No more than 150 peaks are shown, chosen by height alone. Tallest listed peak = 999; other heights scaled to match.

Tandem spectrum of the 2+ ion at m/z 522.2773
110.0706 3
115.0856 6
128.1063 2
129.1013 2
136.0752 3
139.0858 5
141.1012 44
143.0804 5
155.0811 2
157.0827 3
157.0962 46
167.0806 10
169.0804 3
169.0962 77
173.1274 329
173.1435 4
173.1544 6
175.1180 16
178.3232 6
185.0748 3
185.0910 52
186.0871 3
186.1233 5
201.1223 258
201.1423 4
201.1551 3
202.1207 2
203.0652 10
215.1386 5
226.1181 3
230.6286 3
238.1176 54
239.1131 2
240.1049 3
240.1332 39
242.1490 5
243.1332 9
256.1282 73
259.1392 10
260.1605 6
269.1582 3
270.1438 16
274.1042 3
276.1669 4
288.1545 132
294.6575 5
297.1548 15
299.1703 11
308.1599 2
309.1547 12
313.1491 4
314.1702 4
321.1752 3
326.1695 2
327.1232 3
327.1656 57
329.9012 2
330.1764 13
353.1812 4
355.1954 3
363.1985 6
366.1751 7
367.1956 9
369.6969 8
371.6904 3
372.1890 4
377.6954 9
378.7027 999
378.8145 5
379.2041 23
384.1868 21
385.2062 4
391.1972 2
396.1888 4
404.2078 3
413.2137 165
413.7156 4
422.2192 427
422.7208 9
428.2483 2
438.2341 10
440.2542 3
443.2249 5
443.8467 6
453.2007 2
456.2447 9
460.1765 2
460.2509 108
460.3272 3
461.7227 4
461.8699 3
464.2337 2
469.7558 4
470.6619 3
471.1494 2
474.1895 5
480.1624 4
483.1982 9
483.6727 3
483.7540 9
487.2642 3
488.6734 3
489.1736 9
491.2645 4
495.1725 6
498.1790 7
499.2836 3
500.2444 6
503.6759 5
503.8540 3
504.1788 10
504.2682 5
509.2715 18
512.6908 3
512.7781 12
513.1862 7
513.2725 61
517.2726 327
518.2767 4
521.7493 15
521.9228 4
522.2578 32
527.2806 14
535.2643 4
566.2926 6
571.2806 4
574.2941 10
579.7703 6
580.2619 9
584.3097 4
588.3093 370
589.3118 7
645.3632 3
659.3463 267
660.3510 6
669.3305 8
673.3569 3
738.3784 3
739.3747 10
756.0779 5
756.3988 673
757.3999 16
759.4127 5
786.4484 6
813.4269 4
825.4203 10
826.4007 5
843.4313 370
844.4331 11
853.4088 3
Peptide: SLSPAAGPSTR
Reliability: 0.99
Modified residues: none | Elemental formula: C43H74N14O16 | Mass error: -0.6 ppm | Matched intensity: 92% | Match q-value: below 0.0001 | Neutral mass: 1042.540 Da
Fragment matches: 115.09 (internal-AA-CO); 141.10 (internal-PA-CO); 143.08 (internal-AA); 155.08 (internal-GP); 157.10 (internal-SP-CO); 167.08 (internal-SP-H2O); 169.10 (internal-PA); 173.13 (a2); 175.12 (y1); 185.09 (internal-SP); 201.12 (b2); 226.12 (internal-AGP); 238.12 (internal-SPA-H2O); 240.13 (internal-PAA); 256.13 (internal-SPA); 259.14 (y5^2); 260.16 (a3); 270.14 (b3-H2O); 276.17 (y2); 288.15 (b3); 294.66 (y6^2); 297.15 (internal-PAAG); 313.15 (internal-AGPS); 321.18 (y7-H2O^2); 327.17 (internal-SPAA); 330.18 (y7^2); 363.20 (y3); 367.20 (b4-H2O); 369.70 (y8-H2O^2); 378.70 (y8^2); 379.20 (y8^2 M+1); 385.21 (b4); 413.21 (y9-H2O^2); 413.72 (y9-H2O^2 M+1); 422.22 (y9^2); 422.72 (y9^2 M+1); 428.25 (a5); 438.23 (b5-H2O); 443.22 (y4-NH3); 456.24 (b5); 460.25 (y4); 469.76 (y10-H2O^2); 499.28 (a6); 500.24 (y5-NH3); 509.27 (b6-H2O); 513.27 (precursor-H2O^2); 517.27 (y5); 518.28 (y5 M+1); 527.28 (b6); 566.29 (b7-H2O); 571.28 (y6-NH3); 588.31 (y6); 589.31 (y6 M+1); 659.35 (y7); 660.35 (y7 M+1); 739.37 (y8-NH3); 756.40 (y8); 757.40 (y8 M+1); 825.42 (y9-H2O); 826.40 (y9-NH3); 843.43 (y9); 844.43 (y9 M+1)

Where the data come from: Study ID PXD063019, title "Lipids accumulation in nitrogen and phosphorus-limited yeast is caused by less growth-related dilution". The study's record names Yarrowia lipolytica and Rhodotorula toruloides. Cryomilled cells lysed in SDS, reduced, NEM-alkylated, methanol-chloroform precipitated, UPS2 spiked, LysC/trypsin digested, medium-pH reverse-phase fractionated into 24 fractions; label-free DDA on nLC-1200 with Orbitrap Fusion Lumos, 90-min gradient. The sample: strain: IFO0880; material: cells; method: label-free data-dependent acquisition, Orbitrap Fusion Lumos. Cleaved with trypsin. Fragmentation by HCD.